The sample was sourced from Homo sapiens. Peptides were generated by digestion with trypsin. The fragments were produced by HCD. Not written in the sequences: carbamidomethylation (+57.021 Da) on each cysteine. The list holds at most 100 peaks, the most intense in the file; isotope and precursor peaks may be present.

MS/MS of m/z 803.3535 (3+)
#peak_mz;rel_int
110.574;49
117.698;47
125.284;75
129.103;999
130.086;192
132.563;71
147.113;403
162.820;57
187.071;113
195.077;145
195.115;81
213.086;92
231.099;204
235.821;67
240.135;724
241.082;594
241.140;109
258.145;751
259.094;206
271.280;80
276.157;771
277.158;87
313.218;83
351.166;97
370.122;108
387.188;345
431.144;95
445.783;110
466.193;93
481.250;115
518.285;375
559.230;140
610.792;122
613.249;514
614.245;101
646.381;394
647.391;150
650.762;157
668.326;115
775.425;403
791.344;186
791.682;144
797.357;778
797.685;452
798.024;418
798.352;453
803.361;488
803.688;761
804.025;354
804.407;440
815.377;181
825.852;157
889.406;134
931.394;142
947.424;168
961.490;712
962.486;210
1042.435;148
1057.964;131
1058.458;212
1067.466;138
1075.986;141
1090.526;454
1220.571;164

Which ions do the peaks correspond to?
147.11 [y1], 276.16 [y2], 518.29 [y4], 646.38 [y5], 775.43 [y6], 961.49 [y8], 481.25 [y8++], 1090.53 [y9], 889.41 [y15++], 259.09 [b2], 129.10 [y1-H2O], 130.09 [y1-NH3], 258.15 [y2-H2O], 387.19 [y3-H2O], 241.08 [b2-H2O], 370.12 [b3-H2O], 613.25 [b5-H2O], 1042.44 [b9-H2O], 650.76 [b11-H2O++], 231.10 [a2], 797.36 [precursor-H2O+++], 803.36 [precursor+++], 187.07 [EG internal], 431.14 [GDEE internal], 277.16 [y2 13C], 797.69 [precursor-H2O+++ 13C], 798.02 [precursor-H2O+++ 13C2], 798.35 [precursor-H2O+++ 13C3], 803.69 [precursor+++ 13C], 804.03 [precursor+++ 13C2], 962.49 [y8 13C]

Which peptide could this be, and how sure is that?
EEEKDKGDEEEEGEEKLEEK
Posterior probability: 99%
Also possible: none close

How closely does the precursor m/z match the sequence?
Calculation gives m/z 803.3539, hence an error of -0.5 ppm.

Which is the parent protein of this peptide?
Calnexin (CANX, P27824), residues 532 to 551.